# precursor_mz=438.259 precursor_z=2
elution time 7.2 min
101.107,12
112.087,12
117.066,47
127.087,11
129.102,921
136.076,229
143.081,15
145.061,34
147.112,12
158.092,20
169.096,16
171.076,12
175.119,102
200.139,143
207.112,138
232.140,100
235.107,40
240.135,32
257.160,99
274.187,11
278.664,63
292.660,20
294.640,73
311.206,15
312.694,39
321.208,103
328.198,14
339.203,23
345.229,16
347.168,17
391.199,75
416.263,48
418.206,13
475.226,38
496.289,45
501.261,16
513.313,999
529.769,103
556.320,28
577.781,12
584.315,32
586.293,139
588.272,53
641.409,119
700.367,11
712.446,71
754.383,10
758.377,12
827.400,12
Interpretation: YAKPAAVR (very high)
Elemental formula: C40H66N12O10
Explained intensity: 56%
Bonds covered: 6 of 7
Source protein: Kappa-casein (CSN3, P02668)
Position in protein: 82-89
Cleavage: one end was not made by the enzyme
Residues whose order the peaks leave open: none
Explained peaks: 101.107 [imm K]; 112.087 [imm R-NH3]; 136.076 [imm Y]; 143.081 [internal AA]; 158.092 [y1-NH3]; 169.096 [internal PA]; 175.119 [y1]; 200.139 [internal AK]; 207.112 [a2]; 235.107 [b2]; 240.135 [internal PAA]; 257.160 [y5++]; 274.187 [y2]; 292.660 [b6-H2O++]; 312.694 [y6-NH3++]; 321.208 [y6++]; 328.198 [y3-NH3]; 339.203 [internal PAAV]; 416.263 [y4]; 496.289 [y5-NH3]; 513.313 [y5]; 584.315 [b6-H2O]; 641.409 [y6]; 712.446 [y7]

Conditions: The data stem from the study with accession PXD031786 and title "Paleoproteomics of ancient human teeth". Source organism: Homo sapiens. Proteins briefly migrated on SDS-PAGE, excised as a single band, cysteines alkylated, trypsin digested; label-free shotgun LC-MS/MS on an Orbitrap Exploris 480. The digestion used trypsin. Run on Orbitrap Exploris 480.